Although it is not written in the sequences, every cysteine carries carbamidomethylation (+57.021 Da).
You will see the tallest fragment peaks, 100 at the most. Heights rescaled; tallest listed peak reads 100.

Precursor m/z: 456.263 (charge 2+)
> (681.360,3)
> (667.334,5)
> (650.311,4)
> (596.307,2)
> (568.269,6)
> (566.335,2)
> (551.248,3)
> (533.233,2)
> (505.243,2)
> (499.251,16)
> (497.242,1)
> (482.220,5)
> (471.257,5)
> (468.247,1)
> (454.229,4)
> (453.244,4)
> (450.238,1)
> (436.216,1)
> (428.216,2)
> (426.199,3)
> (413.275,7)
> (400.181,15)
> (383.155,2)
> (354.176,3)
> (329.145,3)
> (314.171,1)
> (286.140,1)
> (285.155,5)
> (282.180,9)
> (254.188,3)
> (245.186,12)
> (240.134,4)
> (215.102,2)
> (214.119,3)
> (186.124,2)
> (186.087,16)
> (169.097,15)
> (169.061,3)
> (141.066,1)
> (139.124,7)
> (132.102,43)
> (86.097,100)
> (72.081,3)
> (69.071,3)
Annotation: 72.081 -> imm(V), 86.097 -> imm(L/I), 132.102 -> y_1, 169.061 -> b_2-NH3, 169.097 -> int. PA, 186.087 -> b_2, 186.124 -> int. NV-CO, 214.119 -> int. NV, 215.102 -> int. VD, 245.186 -> y_2, 282.180 -> int. PAI, 285.155 -> b_3, 314.171 -> int. VDV, 329.145 -> int. NVD, 383.155 -> b_4-NH3, 400.181 -> b_4, 413.275 -> y_4, 428.216 -> int. NVDV, 471.257 -> a_5, 482.220 -> b_5-NH3, 499.251 -> b_5, 596.307 -> b_6, 650.311 -> b_7-NH3, 667.334 -> b_7
Ranking: {"ANVDVPAII": 0.99}
Elemental formula: C41H70N10O13; Monoisotopic mass: 910.5124 Da; Bonds covered: 7 of 8; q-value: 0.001; Protein: Mannose-1-phosphate guanyltransferase (SMACR_07928, A0A8S8ZBS7); Protein positions: 355-363; Taxon: Sordaria macrospora; Cleavage: one end was not made by the enzyme; Residues the ladder does not order: A1-N2

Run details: The sample comes from Sordaria macrospora. The peptides come from proteins digested with trypsin.